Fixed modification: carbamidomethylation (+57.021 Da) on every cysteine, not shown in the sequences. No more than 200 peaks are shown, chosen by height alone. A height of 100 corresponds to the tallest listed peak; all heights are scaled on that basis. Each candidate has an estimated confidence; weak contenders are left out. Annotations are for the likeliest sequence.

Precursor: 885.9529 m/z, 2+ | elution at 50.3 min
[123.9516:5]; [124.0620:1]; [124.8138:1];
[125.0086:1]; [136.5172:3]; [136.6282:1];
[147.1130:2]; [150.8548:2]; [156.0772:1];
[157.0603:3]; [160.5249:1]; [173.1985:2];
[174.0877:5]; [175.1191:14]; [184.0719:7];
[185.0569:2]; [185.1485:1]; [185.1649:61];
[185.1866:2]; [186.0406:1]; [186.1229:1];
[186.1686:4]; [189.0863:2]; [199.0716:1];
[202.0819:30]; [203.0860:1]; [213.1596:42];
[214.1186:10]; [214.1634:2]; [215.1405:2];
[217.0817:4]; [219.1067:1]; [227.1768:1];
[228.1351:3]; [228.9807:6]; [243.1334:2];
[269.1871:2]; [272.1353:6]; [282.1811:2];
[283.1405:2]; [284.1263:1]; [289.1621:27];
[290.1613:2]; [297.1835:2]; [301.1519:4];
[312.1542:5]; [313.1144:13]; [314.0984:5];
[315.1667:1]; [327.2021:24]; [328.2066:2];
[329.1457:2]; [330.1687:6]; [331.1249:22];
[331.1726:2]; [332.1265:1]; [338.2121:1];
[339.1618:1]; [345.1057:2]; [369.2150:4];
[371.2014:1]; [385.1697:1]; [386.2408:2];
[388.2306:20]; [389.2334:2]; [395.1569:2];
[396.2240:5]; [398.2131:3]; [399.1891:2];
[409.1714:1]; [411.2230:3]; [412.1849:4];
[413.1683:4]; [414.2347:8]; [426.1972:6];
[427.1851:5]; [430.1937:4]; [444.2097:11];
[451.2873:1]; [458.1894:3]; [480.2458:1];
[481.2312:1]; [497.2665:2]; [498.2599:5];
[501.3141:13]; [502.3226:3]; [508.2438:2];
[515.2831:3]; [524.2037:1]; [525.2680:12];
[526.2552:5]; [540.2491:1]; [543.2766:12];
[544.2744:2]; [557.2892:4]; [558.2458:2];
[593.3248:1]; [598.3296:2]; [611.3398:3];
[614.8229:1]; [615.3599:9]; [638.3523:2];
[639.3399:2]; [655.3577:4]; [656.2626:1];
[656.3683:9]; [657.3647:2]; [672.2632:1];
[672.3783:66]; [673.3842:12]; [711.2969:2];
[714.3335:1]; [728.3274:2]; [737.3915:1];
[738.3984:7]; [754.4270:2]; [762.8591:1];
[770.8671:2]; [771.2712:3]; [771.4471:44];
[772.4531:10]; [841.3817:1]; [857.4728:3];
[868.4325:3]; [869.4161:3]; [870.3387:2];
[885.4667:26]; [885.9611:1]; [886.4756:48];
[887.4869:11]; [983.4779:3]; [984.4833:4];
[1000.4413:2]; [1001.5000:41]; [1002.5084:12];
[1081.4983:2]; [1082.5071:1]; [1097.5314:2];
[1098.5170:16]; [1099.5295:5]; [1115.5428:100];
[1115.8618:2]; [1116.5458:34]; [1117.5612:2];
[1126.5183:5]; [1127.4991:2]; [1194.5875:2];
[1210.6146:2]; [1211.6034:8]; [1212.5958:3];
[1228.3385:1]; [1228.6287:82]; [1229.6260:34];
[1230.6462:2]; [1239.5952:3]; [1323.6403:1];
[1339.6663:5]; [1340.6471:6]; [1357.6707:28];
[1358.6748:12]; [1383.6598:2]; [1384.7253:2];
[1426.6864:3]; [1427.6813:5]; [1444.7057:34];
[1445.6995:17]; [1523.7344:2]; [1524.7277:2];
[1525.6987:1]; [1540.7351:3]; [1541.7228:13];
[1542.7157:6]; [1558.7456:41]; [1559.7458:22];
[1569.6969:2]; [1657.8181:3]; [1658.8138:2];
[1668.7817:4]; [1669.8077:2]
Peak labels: int NS-CO (174.0877) | y1 (175.1191) | int NS-H2O (184.0719) | a2 (185.1649) | int VN-CO (186.1229) | int SE-CO (189.0863) | int SE-H2O (199.0716) | int NS (202.0819) | int NS iso1 (203.0860) | b2 (213.1596) | int VN (214.1186) | b2 iso1 (214.1634) | int EL-CO (215.1405) | int SE (217.0817) | int LN (228.1351) | int EL (243.1334) | y2-NH3 (272.1353) | int VNS-H2O (283.1405) | y2 (289.1621) | int VNS (301.1519) | int SEL-H2O (312.1542) | int NSE-H2O (313.1144) | b3 (327.2021) | b3 iso1 (328.2066) | int SEL (330.1687) | int NSE (331.1249) | int SEL iso1 (331.1726) | int NSE iso1 (332.1265) | int NDD (345.1057) | y3-NH3 (371.2014) | a4 (386.2408) | y3 (388.2306) | y3 iso1 (389.2334) | b4-H2O (396.2240) | b4 (414.2347) | int VNSE (430.1937) | int NSEL (444.2097) | int LNDD (458.1894) | y4 (501.3141) | a5 (515.2831) | b5-H2O (525.2680) | b5-NH3 (526.2552) | b5 (543.2766) | y5-NH3 (598.3296) | y11++ (614.8229) | y5 (615.3599) | b6-H2O (638.3523) | b6-NH3 (639.3399) | y6-NH3 (655.3577) | y6 (672.3783) | y6 iso1 (673.3842) | y7-NH3 (754.4270) | y14-H2O++ (770.8671) | y7 (771.4471) | y7 iso1 (772.4531) | y9-NH3 (984.4833) | y9 (1001.5000) | y9 iso1 (1002.5084) | y10-H2O (1097.5314) | y10-NH3 (1098.5170) | y10-NH3 iso1 (1099.5295) | y10 (1115.5428) | y10 iso1 (1116.5458) | y11-H2O (1210.6146) | y11-NH3 (1211.6034) | y11 (1228.6287) | y11 iso1 (1229.6260) | y12-H2O (1339.6663) | y12-NH3 (1340.6471) | y12 (1357.6707) | y12 iso1 (1358.6748) | y13-H2O (1426.6864) | y13-NH3 (1427.6813) | y13 (1444.7057) | y13 iso1 (1445.6995) | y14-H2O (1540.7351) | y14-NH3 (1541.7228) | y14-NH3 iso1 (1542.7157) | y14 (1558.7456) | y14 iso1 (1559.7458) | y15 (1657.8181) | y15 iso1 (1658.8138)
Suggested sequence: IVNSELNDDVGNLVNR (near certain, 99%)
Molecular formula: C73H123N23O28; Explained intensity: 79%; Backbone bonds with an ion: 14 of 15; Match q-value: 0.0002; Neutral mass: 1769.891 Da

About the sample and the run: Experimental condition: organism: Metallosphaera javensis and Candidatus Micrarchaeota ARM-1; material: whole cells; treatment: co-culture with symbiont ARM-1. Enzymatic digestion was performed using trypsin. Which instrument and fragmentation? Orbitrap Exploris 480 and HCD.